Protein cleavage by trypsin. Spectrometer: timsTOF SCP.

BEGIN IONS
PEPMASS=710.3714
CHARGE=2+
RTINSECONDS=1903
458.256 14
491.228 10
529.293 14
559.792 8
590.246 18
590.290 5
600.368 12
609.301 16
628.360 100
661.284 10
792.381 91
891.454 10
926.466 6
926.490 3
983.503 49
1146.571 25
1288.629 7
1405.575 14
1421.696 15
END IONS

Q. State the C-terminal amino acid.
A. Residue: leucine or isoleucine (L/I).

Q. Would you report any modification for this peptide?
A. No, none to report.

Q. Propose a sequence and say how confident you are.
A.
1. KDTIAVPSNGYAAI: firm, 99%

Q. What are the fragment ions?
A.
458.256	b4
529.293	b5
600.368	a6
609.301	b12 2+
628.360	b6
792.381	y8
891.454	y9
926.490	b9
983.503	b10
1146.571	b11
1288.629	b13

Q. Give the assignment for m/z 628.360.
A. The peak at m/z 628.360 is the ion b6, which here means the first 6 residues (KDTIAV), charge 1+.

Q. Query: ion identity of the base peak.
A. m/z 628.360, ion b6, the first 6 residues (KDTIAV), charge 1+.

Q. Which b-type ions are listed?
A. b4, b5, b6, b9, b10, b11, b12 and b13.